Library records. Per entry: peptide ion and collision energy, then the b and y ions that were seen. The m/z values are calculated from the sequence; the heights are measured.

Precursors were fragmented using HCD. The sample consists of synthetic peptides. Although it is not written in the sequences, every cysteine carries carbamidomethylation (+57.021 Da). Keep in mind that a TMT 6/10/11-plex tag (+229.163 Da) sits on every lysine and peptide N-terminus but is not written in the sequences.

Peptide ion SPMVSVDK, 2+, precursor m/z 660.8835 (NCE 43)
317.2022	80	b1
376.2757	100	y1
414.2550	3	b2
491.3027	25	y2
545.2955	33	b3
590.3711	13	y3
644.3639	16	b4
677.4031	31	y4
731.3959	13	b5
776.4716	12	y5
830.4644	2	b6
907.5120	4	y6
945.4913	6	b7
1004.5648	13	y7

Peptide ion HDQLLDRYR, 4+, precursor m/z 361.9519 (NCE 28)
175.1190	5	y1
184.1182	31	b1++
241.6317	13	b2++
247.6453	21	y3++
305.1588	10	y4++
305.6609	18	b3++
338.1823	4	y2
361.7008	52	y5++
362.2030	100	b4++
367.2291	20	b1
369.8751	2	b7+++
418.2429	38	y6++
418.7450	16	b5++
482.2722	18	y7++
539.7856	10	y8++
610.3146	3	b3

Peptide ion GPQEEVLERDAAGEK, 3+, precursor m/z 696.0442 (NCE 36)
287.1917	50	b1
376.2757	67	y1
488.2747	50	y7++
512.3030	17	b3
562.3398	67	y3
633.3769	50	y4
634.3458	33	b9++
641.3456	33	b4
658.8722	67	y10++
691.8593	67	b10++
704.4140	67	y5
723.3935	33	y11++
770.3882	100	b5
819.4410	50	y6
855.9285	33	b14++
869.4566	83	b6
900.4705	50	y14++
982.5406	33	b7
1111.5833	33	b8

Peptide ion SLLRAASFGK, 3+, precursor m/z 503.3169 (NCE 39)
290.6864	11	y3++
317.2022	17	b1
334.2025	2	y4++
350.2394	54	b4++
376.2757	21	y1
385.7579	6	b5++
421.2765	6	b6++
430.2863	47	b2
433.2972	100	y2
464.7925	9	b7++
483.2901	5	y7++
538.3267	5	b8++
539.8322	6	y8++
543.3704	26	b3
566.8375	7	b9++
580.3656	38	y3
596.3742	10	y9++
667.3976	60	y4
738.4348	15	y5
809.4719	16	y6
928.5778	1	b7
1075.6461	1	b8

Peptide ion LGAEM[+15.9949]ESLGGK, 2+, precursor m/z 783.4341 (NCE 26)
343.2543	100	b1
376.2757	27	y1
400.2757	25	b2
433.2972	28	y2
471.3128	40	b3
490.3187	78	y3
600.3555	64	b4
603.4027	31	y4
690.4348	67	y5
747.3909	16	b5
819.4774	28	y6
876.4334	27	b6
963.4655	13	b7
966.5128	21	y7
1076.5496	19	b8
1095.5553	13	y8
1133.5710	10	b9
1166.5924	7	y9
1190.5924	8	b10
1223.6139	41	y10

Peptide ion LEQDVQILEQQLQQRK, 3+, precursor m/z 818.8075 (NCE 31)
343.2543	33	b1
472.2969	33	b2
579.3513	67	y7++
715.3824	67	b4
870.5201	100	y12++
942.5094	33	b6
1056.5841	67	y15++

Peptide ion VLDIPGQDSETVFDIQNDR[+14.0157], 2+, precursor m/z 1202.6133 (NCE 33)
189.1346	18	y1
304.1616	1	y2
329.2386	19	b1
418.2045	2	y3
442.3227	12	b2
546.2631	2	y4
557.3496	100	b3
659.3471	25	y5
670.4337	47	b4
767.4865	3	b5
774.3741	3	y6
824.5079	1	b6
867.9001	2	y15++
921.4424	2	y7
952.5665	2	b7
1020.5109	1	y8
1067.5934	5	b8
1121.5586	3	y9
1283.6681	2	b10
1337.6332	7	y11
1452.6602	1	y12
1483.7842	1	b12
1734.7930	10	y15

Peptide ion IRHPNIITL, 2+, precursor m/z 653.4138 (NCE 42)
132.1019	3	y1
233.1496	8	y2
343.2543	4	b1
367.2372	4	b4++
424.2586	100	b5++
480.8007	25	b6++
499.3554	12	b2
537.3427	7	b7++
636.4143	4	b3
847.5100	7	b5
960.5941	2	b6

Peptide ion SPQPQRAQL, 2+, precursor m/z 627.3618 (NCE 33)
260.1605	3	y2
317.2022	100	b1
331.1976	3	y3
462.2667	25	b6++
469.2643	6	y8++
487.2987	4	y4
497.7852	10	b7++
542.3136	63	b3
561.8145	31	b8++
615.3573	1	y5
639.3663	2	b4
712.4100	30	y6
767.4249	9	b5
840.4686	2	y7
937.5214	67	y8

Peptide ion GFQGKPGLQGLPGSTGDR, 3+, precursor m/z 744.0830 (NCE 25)
175.1190	68	y1
287.1917	4	b1
345.1643	2	y7++
434.2601	7	b2
448.2150	3	y4
488.8026	74	b5++
537.3290	2	b6++
562.3187	8	b3
565.8398	7	b7++
592.2686	3	y6
622.3818	30	b8++
627.8255	14	y13++
686.4111	40	b9++
689.3213	59	y7
714.9218	19	b10++
771.4639	100	b11++
802.4053	4	y8
806.4544	3	y14++
819.9902	2	b12++
834.9651	11	y15++
859.4268	19	y9
892.0170	5	b14++
898.9944	6	y16++
942.5408	5	b15++
976.5980	9	b5
987.4854	12	y10
1028.5651	74	b17++
1254.6437	24	y13

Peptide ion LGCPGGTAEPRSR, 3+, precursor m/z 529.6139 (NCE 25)
175.1190	10	y1
258.1561	100	y4++
262.1510	3	y2
343.2543	6	b1
358.1959	3	y6++
408.7198	2	y7++
437.2305	5	y8++
514.2676	10	y10++
560.3064	20	b3
622.7936	15	y12++
644.3475	2	y5
663.3453	4	b11++
706.8613	9	b12++
714.3806	5	b5
771.4021	7	b6
816.4323	2	y7
872.4498	5	b7
873.4537	3	y8
943.4869	3	b8
1072.5294	37	b9

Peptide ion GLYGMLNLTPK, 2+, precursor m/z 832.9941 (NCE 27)
287.1917	4	b1
376.2757	9	y1
400.2757	16	b2
473.3285	100	y2
563.3391	15	b3
574.3762	27	y3
620.3605	7	b4
687.4603	9	y4
751.4010	15	b5
801.5032	15	y5
864.4851	15	b6
914.5872	10	y6
978.5280	12	b7
1091.6121	16	b8
1102.6492	7	y8
1192.6598	36	b9
1265.7125	6	y9

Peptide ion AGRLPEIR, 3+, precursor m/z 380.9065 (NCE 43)
175.1190	100	y1
257.6686	51	b3++
288.2030	52	y2
301.2073	35	b1
314.2106	6	b4++
358.2288	33	b2
362.7370	2	b5++
417.2456	23	y3
420.7561	2	y7++
427.2583	4	b6++
514.2984	53	y4
627.3824	11	y5